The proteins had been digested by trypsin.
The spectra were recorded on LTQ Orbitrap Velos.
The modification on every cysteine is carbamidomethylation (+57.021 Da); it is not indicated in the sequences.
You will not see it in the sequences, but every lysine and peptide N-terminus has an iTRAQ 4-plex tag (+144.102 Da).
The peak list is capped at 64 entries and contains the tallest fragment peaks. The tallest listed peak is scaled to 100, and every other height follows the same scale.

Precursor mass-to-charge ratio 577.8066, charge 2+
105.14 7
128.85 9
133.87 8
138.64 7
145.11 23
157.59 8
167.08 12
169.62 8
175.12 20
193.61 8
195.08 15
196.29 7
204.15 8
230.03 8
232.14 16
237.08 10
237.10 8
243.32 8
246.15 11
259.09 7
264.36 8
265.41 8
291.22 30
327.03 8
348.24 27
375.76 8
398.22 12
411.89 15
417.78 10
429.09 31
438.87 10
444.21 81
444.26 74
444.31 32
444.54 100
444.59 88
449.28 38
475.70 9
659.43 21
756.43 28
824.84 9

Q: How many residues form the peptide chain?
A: 8 residues long.

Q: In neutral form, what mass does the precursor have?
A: 1153.599 Da, found by subtracting 1.00728 from the m/z and multiplying the difference by 2.

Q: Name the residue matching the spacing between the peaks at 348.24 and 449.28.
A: Measured gap 101.04 versus residue mass 101.05: a match to threonine (T).

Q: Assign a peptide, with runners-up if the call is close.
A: SPS[Phospho]PLTGK 0.98

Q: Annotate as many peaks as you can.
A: 204.15 a1; 232.14 b1; 291.22 y1; 348.24 y2; 398.22 b3-H3PO4; 449.28 y3; 659.43 y5

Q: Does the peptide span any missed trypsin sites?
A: No missed sites.

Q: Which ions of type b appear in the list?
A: b1.

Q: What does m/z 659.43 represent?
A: The ion y5 accounts for m/z 659.43: the last 5 residues (PLTGK), charge 1+.

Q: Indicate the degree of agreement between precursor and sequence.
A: The theoretical value, m/z 577.8067, yields a relative error of -0.1 ppm.